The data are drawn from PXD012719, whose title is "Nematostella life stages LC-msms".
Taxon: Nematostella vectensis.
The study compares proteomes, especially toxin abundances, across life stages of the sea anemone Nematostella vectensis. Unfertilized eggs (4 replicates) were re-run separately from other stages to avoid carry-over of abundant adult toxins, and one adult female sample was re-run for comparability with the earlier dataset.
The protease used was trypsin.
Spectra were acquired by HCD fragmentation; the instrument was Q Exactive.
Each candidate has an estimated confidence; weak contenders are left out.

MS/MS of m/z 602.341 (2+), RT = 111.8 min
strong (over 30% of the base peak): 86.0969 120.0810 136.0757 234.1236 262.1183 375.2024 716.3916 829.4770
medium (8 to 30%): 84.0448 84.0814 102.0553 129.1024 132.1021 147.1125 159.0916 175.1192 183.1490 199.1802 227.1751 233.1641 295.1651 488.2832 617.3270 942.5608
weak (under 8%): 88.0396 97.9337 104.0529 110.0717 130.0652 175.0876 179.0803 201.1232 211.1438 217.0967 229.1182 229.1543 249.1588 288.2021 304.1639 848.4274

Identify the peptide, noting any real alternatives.
NFLIVEALER
How sure: 0.99

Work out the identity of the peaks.
- immonium E-18, 84.0448
- immonium L/I, 86.0969
- immonium E, 102.0553
- immonium F, 120.0810
- y1, 175.1192
- int LI-28, 199.1802
- int VE-28, 201.1232
- int LI, 227.1751
- int VE, 229.1182
- a2, 234.1236
- b2, 262.1183
- y2, 304.1639
- b3, 375.2024
- b4, 488.2832
- y5, 617.3270
- b6, 716.3916
- y7, 829.4770
- y8, 942.5608

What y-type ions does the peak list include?
y1, y2, y5, y7 and y8.

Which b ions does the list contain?
b2, b3, b4 and b6.

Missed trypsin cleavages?
The peptide contains none.

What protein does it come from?
Mannosylglycerate hydrolase MGH1-like glycoside hydrolase domain-containing protein (NEMVEDRAFT_v1g208515, A7S8Q7), residues 807 to 816.